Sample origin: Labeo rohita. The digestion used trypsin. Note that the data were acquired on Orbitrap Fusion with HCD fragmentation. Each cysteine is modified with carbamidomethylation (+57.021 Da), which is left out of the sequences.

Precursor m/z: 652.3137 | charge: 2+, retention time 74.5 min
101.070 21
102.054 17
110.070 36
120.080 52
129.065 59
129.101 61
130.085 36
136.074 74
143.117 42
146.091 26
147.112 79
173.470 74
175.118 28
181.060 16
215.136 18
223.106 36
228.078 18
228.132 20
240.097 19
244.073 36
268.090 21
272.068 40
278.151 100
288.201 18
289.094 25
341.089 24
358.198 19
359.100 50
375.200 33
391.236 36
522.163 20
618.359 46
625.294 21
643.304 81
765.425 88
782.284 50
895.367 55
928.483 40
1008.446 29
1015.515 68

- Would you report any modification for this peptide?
  No reportable modification.

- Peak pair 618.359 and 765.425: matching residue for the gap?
  A gap of 147.066 fits phenylalanine (F), residue mass 147.068.

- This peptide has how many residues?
  A total of 10 residues.

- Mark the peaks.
  147.112,y1 +K
278.151,y2 +M
391.236,y3 +I
618.359,y5 +NL
765.425,y6 +F
928.483,y7 +Y
1015.515,y8 +S
289.094,b2 +QC
129.101,y1-H2O
130.085,y1-NH3
272.068,b2-NH3
359.100,b3-NH3
522.163,b4-NH3
782.284,b6-H2O
895.367,b7-H2O
1008.446,b8-H2O
101.070,a1
643.304,precursor-H2O++
228.132,int NL
375.200,int FNL
120.080,immonium F
136.074,immonium Y

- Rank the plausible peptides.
  QCSYFNLIMK
Conf.: near certain